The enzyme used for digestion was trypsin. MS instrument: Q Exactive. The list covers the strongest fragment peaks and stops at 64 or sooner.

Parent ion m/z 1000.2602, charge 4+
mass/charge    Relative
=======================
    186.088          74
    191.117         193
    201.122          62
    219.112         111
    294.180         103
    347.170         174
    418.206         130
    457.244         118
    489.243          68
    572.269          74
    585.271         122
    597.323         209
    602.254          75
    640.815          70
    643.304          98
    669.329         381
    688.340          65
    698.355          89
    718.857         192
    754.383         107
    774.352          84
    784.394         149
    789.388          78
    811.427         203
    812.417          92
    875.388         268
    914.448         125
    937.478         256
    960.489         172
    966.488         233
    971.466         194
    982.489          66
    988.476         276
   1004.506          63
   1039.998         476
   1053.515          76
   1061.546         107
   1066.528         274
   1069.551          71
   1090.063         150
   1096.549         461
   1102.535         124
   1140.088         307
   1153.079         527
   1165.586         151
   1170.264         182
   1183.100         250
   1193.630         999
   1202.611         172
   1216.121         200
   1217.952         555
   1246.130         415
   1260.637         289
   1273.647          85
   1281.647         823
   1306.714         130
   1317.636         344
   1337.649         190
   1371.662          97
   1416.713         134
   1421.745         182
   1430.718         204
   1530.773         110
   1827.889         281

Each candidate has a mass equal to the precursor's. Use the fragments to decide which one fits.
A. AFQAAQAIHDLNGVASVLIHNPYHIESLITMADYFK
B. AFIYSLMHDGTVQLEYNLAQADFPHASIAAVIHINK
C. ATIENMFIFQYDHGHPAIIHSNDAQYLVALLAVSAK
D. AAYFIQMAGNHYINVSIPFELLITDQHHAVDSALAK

A, i.e. AFQAAQAIHDLNGVASVLIHNPYHIESLITMADYFK.

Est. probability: 0.99
Assigned peaks:
ion	m/z
y22++	1281.647
y33+++	1217.952
y19++	1153.079
y17++	1039.998
y18++	1096.549
y21++	1246.130
b13++	669.329
y11+	1317.636
y34+++	1260.637
y15+	1827.889
y8+	988.476
y28+++	1066.528
y7+	875.388
b26+++	937.478
b27+++	966.488
y12+	1430.718
b23++	1216.121
y16++	971.466
a2+	191.117
b14++	718.857
b13+	1337.649
b3+	347.170
y20++	1202.611
y13++	784.394
y25++	1416.713
b4+	418.206
y15++	914.448
y3+	457.244
b2+	219.112
y27++	1530.773
b15++	754.383
y2+	294.180
y5+	643.304
y6+	774.352
b16-NH3++	789.388
b10+	1053.515
y4+	572.269
b12++	640.815
b5+	489.243
b7+	688.340
int(SL)	201.122